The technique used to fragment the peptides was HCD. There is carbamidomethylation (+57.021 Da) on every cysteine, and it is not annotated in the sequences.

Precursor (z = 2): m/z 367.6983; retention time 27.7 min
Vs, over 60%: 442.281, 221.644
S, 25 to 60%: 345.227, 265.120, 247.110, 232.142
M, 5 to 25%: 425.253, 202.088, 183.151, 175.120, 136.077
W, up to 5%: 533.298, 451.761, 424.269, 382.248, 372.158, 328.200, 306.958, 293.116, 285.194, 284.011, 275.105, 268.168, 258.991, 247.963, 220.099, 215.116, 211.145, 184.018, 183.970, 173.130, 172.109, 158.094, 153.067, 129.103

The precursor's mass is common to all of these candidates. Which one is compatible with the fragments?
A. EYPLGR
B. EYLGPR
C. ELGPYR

Option: A; peptide: EYPLGR. Number of matched b and y ions: 6 for A, 4 for B and 1 for C.

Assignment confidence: 95%
Identified fragments: [(136.077, "immonium Y"), (158.094, "y1-NH3"), (175.120, "y1"), (183.151, "PL-CO internal"), (211.145, "PL internal"), (215.116, "y2-NH3"), (221.644, "y4(2+)"), (232.142, "y2"), (265.120, "a2"), (268.168, "PLG internal"), (275.105, "b2-H2O"), (293.116, "b2"), (328.200, "y3-NH3"), (345.227, "y3"), (372.158, "b3-H2O"), (424.269, "y4-H2O"), (425.253, "y4-NH3"), (442.281, "y4")]